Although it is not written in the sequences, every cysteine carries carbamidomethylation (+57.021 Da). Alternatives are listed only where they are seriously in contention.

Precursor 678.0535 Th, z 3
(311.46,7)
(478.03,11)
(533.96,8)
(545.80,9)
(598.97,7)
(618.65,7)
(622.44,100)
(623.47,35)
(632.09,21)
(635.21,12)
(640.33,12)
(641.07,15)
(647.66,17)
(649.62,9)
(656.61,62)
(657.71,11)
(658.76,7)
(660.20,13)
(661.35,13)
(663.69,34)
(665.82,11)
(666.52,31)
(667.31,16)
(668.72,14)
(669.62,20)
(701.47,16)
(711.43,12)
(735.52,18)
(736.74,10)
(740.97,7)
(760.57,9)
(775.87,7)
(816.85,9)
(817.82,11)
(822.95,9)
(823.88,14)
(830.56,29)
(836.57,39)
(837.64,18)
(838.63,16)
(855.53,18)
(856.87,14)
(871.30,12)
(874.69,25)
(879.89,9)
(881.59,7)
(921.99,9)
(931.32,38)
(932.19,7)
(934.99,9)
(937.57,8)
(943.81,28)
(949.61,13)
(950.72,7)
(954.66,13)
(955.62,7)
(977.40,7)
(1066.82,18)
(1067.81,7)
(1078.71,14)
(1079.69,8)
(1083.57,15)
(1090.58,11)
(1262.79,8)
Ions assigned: 622.44 -> y5; 735.52 -> y6 +L; 836.57 -> y7 +T; 949.61 -> y8 +L; 1078.71 -> y9 +E; 760.57 -> y13^2; 874.69 -> y15^2 +DL; 931.32 -> y16^2 +L; 855.53 -> b7; 954.66 -> b8 +V; 478.03 -> b8^2; 1083.57 -> b9 +E; 598.97 -> b10^2 +L; 649.62 -> b11^2 +T; 822.95 -> b14^2 +LPH; 879.89 -> b15^2 +L; 943.81 -> b16^2 +Q; 937.57 -> b8-17; 623.47 -> y5 13C; 837.64 -> y7 13C; 950.72 -> y8 13C; 955.62 -> b8 13C; 1079.69 -> y9 13C
Top candidate: (+43.01)-KLDLDQVVELTLPHLQK
Assignment confidence: 0.80
Alternatives: K(+43.01)LDLDQVVELTLPHLQK 0.05
Same sequence; the site is what is uncertain.
Neutral mass: 2031.139 Da

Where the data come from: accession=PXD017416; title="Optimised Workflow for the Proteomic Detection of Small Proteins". The sample was obtained from Bacillus subtilis subsp. subtilis str. 168. Conditions of this sample: strain: 168 trp+; material: cells; extract: Lys-C digest; method: LTQ Orbitrap Elite, CID. Fragmentation type: CID. MS2 resolution: low (0.5 m/z tolerance).